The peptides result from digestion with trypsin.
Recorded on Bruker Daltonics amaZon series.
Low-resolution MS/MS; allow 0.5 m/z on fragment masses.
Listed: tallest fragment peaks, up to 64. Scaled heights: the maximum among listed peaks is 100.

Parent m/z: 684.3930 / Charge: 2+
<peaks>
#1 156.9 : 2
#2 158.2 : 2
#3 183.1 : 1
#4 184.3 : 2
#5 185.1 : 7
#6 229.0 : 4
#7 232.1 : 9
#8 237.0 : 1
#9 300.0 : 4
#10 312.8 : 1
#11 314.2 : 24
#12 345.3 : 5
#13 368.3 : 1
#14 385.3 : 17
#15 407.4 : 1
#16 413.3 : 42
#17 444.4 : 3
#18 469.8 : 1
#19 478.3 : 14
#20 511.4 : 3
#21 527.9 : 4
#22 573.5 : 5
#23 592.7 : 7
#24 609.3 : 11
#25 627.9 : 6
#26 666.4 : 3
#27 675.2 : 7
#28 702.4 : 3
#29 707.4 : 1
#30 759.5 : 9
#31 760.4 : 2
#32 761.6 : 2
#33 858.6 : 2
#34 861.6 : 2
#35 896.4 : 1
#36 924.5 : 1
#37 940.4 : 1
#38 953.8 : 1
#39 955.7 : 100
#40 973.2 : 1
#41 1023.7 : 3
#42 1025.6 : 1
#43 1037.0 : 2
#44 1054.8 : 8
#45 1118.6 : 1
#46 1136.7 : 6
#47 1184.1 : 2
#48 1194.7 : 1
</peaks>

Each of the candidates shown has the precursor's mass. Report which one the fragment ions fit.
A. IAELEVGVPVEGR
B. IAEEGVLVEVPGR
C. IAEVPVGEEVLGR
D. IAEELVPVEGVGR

Candidate C: IAEVPVGEEVLGR. Matching b and y ions: 9 for A, 11 for B, 22 for C and 9 for D.

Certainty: almost certain, 99%
Ions assigned: {"y2": 232.1, "b3": 314.2, "y3": 345.3, "a4": 385.3, "b4": 413.3, "y4": 444.4, "y9++": 478.3, "y10++": 527.9, "y5": 573.5, "y11++": 592.7, "b6": 609.3, "y12++": 627.9, "b7": 666.4, "y6": 702.4, "y7": 759.5, "y7 M+1": 760.4, "b9": 924.5, "y9": 955.7, "b10": 1023.7, "y10": 1054.8, "b11": 1136.7}